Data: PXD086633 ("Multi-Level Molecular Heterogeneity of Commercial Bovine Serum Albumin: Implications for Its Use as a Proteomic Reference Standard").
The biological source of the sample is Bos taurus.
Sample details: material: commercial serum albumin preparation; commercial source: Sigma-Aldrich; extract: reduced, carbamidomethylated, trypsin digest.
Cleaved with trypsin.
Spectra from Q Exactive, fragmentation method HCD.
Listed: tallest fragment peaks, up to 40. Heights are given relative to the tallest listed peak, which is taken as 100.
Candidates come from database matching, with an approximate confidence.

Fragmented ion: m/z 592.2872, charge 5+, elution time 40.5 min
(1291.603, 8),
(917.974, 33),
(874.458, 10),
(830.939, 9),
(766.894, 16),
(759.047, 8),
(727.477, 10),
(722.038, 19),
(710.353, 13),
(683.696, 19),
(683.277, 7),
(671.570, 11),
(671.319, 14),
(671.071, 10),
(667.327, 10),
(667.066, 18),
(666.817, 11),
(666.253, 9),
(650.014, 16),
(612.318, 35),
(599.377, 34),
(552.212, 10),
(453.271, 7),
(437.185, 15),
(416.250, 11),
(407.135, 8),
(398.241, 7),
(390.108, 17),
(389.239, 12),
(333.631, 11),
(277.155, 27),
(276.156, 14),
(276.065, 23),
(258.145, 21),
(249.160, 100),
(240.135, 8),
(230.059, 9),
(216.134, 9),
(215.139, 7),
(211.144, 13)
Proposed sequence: YIC(cam)DNQDTISSKLKEC(cam)C(cam)DKPLLEK (prob. 99%)
Chemical formula: C124H205N33O44S3
Intensity explained: 80%
Bond coverage: 17 of 23
Source protein: Albumin (ALB, P02769)
Position in protein: 286-309
Species: Bos taurus
Neutral mass: 2956.400 Da
Annotated peaks: a(2) = 249.160, y(15)^3 = 612.318, y(5) = 599.377, y(15)^2 = 917.974, b(2) = 277.155, internal C(cam)D = 276.065, y(2)-H2O = 258.145, y(18)^3 = 722.038, y(17)^3 = 683.696, internal C(cam)DN = 390.108, y(16)^3 = 650.014, y(12)^2 = 766.894, b(3) = 437.185, y(2) = 276.156, internal PL = 211.144, y(11)^2 = 710.353, y(3) = 389.239, internal ISSK = 416.250, y(6) = 727.477, b(4) = 552.212, y(14)^2 = 874.458, b(5) = 666.253, internal SK = 216.134, y(13)^2 = 830.939, y(10) = 1291.603, internal PLLE = 453.271, internal TI = 215.139